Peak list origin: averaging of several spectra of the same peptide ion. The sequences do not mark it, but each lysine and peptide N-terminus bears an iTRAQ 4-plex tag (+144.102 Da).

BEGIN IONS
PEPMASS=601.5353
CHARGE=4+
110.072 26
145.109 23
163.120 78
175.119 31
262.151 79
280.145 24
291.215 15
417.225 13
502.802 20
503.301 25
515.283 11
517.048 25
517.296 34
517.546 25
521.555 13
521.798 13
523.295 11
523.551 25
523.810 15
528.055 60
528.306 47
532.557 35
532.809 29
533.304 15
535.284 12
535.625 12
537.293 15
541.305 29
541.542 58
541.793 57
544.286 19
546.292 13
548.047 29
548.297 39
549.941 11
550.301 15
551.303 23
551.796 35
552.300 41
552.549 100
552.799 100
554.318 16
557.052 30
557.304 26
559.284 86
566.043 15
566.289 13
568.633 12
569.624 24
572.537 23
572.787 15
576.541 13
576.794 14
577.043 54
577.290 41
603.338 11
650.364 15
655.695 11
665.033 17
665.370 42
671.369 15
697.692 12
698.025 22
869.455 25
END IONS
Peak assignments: intact tag at 145.109, y1 at 175.119, y2 at 262.151, y5(2+) at 280.145, y5 at 559.284, p-98(4+) at 577.043, p-98(4+) iso1 at 577.290, y8 at 869.455
Peptide matches: {"S[Phospho]RSTS[Phospho]KS[Phospho]KPNVPAESR": 0.15, "S[Phospho]RS[Phospho]TS[Phospho]KSKPNVPAESR": 0.10, "S[Phospho]RS[Phospho]TSKS[Phospho]KPNVPAESR": 0.10, "SRS[Phospho]TS[Phospho]KS[Phospho]KPNVPAESR": 0.10}
Positional isomers that this scan does not fully resolve.

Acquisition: Origin (species): Mus musculus. Fragmentation used: HCD.